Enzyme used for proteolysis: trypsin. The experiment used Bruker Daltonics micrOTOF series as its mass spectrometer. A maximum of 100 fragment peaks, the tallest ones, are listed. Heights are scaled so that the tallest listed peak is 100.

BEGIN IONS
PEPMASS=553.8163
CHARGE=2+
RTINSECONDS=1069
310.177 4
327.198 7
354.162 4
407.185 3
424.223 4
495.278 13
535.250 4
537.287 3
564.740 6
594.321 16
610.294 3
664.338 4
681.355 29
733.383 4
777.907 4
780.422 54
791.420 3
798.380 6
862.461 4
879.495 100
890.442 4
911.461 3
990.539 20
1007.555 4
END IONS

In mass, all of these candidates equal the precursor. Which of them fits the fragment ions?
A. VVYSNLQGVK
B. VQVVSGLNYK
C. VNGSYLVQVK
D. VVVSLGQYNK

Select B (VQVVSGLNYK). Count the b and y ions that match: 1 for A, 8 for B, 2 for C and 2 for D.

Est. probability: 99%
Identified fragments: 310.177: y2 | 327.198: b3 | 407.185: y3-NH3 | 424.223: y3 | 495.278: y9-H2O²⁺ | 594.321: y5 | 664.338: y6-NH3 | 681.355: y6 | 780.422: y7 | 862.461: y8-NH3 | 879.495: y8 | 990.539: y9-NH3 | 1007.555: y9